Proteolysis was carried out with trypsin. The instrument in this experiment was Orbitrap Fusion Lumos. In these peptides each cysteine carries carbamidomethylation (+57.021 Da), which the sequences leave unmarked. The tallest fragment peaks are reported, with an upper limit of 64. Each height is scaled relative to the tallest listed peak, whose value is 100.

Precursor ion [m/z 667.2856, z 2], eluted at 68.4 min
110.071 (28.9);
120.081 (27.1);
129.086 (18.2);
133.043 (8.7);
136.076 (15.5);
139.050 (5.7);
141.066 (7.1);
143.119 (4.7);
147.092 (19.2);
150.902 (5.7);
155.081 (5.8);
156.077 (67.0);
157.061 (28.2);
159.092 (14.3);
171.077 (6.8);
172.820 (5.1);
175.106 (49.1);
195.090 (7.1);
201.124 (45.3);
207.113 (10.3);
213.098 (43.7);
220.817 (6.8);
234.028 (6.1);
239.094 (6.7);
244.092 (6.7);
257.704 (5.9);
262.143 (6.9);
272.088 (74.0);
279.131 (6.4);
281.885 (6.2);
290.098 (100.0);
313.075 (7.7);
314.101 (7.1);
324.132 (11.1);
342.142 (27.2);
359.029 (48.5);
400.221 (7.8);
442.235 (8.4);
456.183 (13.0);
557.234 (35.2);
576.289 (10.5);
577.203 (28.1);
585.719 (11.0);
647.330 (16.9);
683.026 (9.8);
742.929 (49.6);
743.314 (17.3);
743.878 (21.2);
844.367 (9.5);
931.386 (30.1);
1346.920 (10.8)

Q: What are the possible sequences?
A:
1) SSDLSTWTNEGH - 99%

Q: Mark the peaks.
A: 110.071 imm. H, 156.077 y1, 157.061 b2-18, 159.092 imm. W, 195.090 y2-18, 201.124 LS internal, 213.098 y2, 244.092 NE internal, 272.088 b3-18, 290.098 b3, 324.132 y3-18, 342.142 y3, 456.183 y4, 557.234 y5, 743.314 y6, 844.367 y7, 931.386 y8

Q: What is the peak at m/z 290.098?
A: The peak at m/z 290.098 is b3: the first 3 residues (SSD), charge 1+.

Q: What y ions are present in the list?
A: y1, y2, y3, y4, y5, y6, y7 and y8.

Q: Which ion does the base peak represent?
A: m/z 290.098: b3, the first 3 residues (SSD), charge 1+.